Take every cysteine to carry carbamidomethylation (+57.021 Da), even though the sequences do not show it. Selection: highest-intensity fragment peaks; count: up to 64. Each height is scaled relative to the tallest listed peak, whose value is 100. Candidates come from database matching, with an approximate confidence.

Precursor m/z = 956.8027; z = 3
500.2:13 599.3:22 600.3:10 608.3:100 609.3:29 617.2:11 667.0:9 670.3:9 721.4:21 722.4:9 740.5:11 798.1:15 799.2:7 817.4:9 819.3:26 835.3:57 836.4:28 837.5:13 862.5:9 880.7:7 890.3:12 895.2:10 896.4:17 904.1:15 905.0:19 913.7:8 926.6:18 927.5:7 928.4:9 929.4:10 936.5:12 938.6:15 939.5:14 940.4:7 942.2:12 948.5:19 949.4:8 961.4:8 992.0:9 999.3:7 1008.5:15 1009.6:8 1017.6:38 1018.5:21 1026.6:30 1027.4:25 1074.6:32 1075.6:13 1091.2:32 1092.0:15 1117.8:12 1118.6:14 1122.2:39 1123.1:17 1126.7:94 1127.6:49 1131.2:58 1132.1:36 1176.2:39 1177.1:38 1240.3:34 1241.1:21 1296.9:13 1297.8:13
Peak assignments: 608.3: y5; 721.4: y6; 835.3: y7; 948.5: y8; 667.0: y11++; 740.5: y12++; 798.1: y13++; 926.6: y15++; 1026.6: y17++; 1091.2: y18++; 1126.7: y19++; 1176.2: y20++; 1240.3: y21++; 1296.9: y22++; 617.2: b5; 817.4: b7; 1017.6: b17++; 1074.6: b18++; 1131.2: b19++; 500.2: b4-H2O; 599.3: b5-H2O; 670.3: b6-H2O; 928.4: b8-H2O; 929.4: b8-NH3; 1008.5: b17-H2O++; 1122.2: b19-H2O++; 609.3: y5 isotope; 722.4: y6 isotope; 836.4: y7 isotope; 949.4: y8 isotope
Possible sequences:
1. EFIQVAEEAEQDFRDLLNIPSNYK	almost certain
Mods: none
Theoretical neutral mass: 2867.3978 Da
Precursor error: -4.0 ppm
Bond coverage: 14 of 23
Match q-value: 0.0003
Observed mass: 2867.386 Da
Stretches of unproven order: E1-F2, E8-A9, E10-Q11, R14-L16, P20-K24

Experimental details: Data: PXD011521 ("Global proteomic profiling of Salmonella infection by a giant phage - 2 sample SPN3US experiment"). Proteins were digested with trypsin. The experiment used LTQ Orbitrap Velos as its mass spectrometer. Low-resolution MS/MS; allow 0.5 m/z on fragment masses.